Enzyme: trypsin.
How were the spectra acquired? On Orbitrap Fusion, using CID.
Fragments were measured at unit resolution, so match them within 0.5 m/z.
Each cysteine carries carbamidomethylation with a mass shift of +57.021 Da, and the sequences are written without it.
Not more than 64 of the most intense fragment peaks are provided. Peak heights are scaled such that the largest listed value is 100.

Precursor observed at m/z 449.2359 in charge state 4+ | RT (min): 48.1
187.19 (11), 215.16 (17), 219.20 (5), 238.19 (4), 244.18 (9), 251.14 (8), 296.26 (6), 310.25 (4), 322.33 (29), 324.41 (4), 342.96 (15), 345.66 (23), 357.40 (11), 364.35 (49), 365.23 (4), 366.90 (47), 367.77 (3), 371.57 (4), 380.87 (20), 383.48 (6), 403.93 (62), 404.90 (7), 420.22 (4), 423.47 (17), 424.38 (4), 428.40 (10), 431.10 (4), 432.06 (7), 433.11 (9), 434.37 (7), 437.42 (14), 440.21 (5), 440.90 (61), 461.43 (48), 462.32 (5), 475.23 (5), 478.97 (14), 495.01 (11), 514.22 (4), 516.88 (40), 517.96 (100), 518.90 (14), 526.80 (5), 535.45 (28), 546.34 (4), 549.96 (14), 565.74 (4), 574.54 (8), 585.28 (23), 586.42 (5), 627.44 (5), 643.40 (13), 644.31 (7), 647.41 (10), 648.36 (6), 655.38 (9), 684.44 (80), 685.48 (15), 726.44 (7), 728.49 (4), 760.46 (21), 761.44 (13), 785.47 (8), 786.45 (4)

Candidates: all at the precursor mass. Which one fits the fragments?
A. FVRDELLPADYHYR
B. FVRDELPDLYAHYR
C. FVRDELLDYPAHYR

Option: C; peptide: FVRDELLDYPAHYR. How many b and y ions match? 15 for A, 14 for B and 21 for C.

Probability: 99%
Annotated peaks: 517.96 y8 2+ | 403.93 y6 2+ | 461.43 y7 2+ | 516.88 y12 3+ | 322.33 y5 2+ | 345.66 y8 3+ | 760.46 b6 | 380.87 b6 2+ | 549.96 y13 3+ | 437.42 b7 2+ | 643.40 y5 | 761.44 b6 13C | 495.01 b8 2+ | 647.41 b5 | 428.40 b7-H2O 2+ | 574.54 y9 2+ | 644.31 y5 13C | 219.20 a2 | 475.23 y3 | 546.34 y4